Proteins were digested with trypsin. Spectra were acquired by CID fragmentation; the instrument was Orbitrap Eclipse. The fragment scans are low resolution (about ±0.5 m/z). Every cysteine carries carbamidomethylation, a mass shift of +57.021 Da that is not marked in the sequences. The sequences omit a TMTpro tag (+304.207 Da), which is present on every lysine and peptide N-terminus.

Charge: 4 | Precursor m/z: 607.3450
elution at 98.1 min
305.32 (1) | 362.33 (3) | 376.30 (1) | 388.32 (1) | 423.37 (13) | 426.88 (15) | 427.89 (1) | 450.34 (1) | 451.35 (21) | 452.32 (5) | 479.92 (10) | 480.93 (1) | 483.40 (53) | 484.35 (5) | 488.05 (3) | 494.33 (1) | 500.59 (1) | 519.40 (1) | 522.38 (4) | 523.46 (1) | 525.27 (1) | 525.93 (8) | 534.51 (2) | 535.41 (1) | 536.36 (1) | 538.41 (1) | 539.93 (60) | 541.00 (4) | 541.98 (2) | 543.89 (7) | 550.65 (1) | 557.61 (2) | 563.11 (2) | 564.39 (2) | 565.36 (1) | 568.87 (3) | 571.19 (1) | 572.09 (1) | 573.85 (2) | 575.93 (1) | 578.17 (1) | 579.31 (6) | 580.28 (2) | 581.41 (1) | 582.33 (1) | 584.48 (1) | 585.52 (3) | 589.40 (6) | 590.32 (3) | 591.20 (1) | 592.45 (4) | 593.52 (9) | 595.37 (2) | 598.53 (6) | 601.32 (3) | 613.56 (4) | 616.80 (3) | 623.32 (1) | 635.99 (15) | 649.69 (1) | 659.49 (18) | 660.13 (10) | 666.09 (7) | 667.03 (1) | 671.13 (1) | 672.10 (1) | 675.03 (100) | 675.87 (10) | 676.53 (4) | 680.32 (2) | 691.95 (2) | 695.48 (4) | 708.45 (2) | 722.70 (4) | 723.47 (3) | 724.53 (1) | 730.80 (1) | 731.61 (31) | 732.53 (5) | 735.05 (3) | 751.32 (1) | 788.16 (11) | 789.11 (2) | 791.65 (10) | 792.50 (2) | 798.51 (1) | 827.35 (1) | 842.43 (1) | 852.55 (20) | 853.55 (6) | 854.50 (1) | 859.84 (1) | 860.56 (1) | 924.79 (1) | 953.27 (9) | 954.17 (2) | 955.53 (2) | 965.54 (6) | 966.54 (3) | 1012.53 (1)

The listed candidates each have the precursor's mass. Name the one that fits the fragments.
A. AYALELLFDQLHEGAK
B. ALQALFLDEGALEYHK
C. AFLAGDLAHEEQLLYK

A

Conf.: 99%
Marked peaks:
mz,ion
423.37,y5++
426.88,b5++
451.35,y1+
452.32,y1+ isotope
479.92,y6++
483.40,b6++
522.38,y2+
523.46,y2+ isotope
525.93,y11+++
539.93,b7++
579.31,y3+
580.28,y3+ isotope
601.32,y8++
613.56,b8++
675.03,y9++
731.61,y10++
735.05,b10++
788.16,y11++
791.65,b11++
852.55,b5+ or y12++
953.27,b14++
965.54,b6+
966.54,b6+ isotope